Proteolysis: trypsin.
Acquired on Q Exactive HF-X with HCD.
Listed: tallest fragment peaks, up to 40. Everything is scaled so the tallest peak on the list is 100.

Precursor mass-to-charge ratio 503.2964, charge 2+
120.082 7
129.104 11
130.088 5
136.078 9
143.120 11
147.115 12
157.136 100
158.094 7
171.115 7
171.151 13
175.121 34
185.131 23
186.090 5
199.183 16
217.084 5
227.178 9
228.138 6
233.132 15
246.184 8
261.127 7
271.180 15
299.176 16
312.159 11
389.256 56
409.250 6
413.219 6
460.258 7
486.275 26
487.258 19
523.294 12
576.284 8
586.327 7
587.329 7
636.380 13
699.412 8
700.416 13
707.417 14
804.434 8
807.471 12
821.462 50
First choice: AINALNYVK - 0.99
Elemental formula: C46H76N12O13; Precursor mass error: +12.7 ppm; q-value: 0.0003; Observed mass: 1004.578 Da; Stretches of unproven order: A1-I2
Annotation:
- y1-H2O, 129.10
- y1-NH3, 130.09
- imm Y, 136.08
- y1, 147.12
- a2, 157.14
- internal-NA-CO, 158.09
- b2, 185.13
- internal-NA, 186.09
- internal-IN, 228.14
- y2, 246.18
- a3, 271.18
- b3, 299.18
- y3, 409.25
- internal-NALN, 413.22
- y4, 523.29
- y5, 636.38
- y6, 707.42
- y7-NH3, 804.43
- y7, 821.46